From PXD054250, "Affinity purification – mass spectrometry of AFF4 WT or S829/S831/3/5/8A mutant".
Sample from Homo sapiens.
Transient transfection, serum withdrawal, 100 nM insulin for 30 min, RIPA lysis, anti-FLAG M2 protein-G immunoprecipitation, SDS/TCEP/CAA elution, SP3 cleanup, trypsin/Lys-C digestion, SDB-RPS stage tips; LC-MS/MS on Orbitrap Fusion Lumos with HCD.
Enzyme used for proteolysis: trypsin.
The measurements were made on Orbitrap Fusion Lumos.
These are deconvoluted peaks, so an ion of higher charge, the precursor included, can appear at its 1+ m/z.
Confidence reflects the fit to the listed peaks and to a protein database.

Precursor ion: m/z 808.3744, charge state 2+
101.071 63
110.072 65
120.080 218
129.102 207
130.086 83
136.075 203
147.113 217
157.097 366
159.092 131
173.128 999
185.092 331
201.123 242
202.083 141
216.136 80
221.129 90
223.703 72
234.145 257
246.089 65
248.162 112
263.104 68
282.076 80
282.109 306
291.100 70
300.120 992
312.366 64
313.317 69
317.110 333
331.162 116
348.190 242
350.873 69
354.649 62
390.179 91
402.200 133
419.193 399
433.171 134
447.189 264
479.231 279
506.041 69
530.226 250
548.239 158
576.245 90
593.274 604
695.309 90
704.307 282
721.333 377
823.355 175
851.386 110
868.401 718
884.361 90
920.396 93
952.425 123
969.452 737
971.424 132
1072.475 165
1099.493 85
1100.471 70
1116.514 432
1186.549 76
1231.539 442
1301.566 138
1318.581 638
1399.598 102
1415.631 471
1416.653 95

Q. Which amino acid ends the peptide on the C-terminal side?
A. That is lysine (K).

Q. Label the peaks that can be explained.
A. y1 +K (147.113) | y2 +S (234.145) | y3 +N (348.190) | y4 +M (479.231) | y5 +N (593.274) | y6 +Q (721.333) | y7 +F (868.401) | y8 +T (969.452) | y9 +F (1116.514) | y10 +D (1231.539) | y11 +S (1318.581) | y12 +P (1415.631) | b2 +SL (201.123) | y1-H2O (129.102) | y1-NH3 (130.086) | y2-H2O (216.136) | y3-NH3 (331.162) | y5-NH3 (576.245) | y6-NH3 (704.307) | y7-NH3 (851.386) | y8-NH3 (952.425) | y9-NH3 (1099.493) | y11-NH3 (1301.566) | a2 (173.128) | int(PS-CO) (157.097) | int(PS) (185.092) | int(NS) (202.083) | int(DF) (263.104) | int(PSD-H2O) (282.109) | int(PSD) (300.120) | int(FQN) (390.179) | int(PSDF) (447.189) | int(PSDFT) (548.239) | int(PSDFTF) (695.309) | imm. Q (101.071) | imm. F (120.080)

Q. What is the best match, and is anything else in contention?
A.
#1 SLPSDFTFQNMNSK, probability 99%

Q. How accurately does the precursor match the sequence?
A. The calculated value is m/z 808.3747, and the resulting error is -0.3 ppm.

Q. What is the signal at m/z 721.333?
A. For m/z 721.333, the assignment is y6: the last 6 residues (QNMNSK), charge 1+.

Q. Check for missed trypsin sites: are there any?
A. The peptide contains none.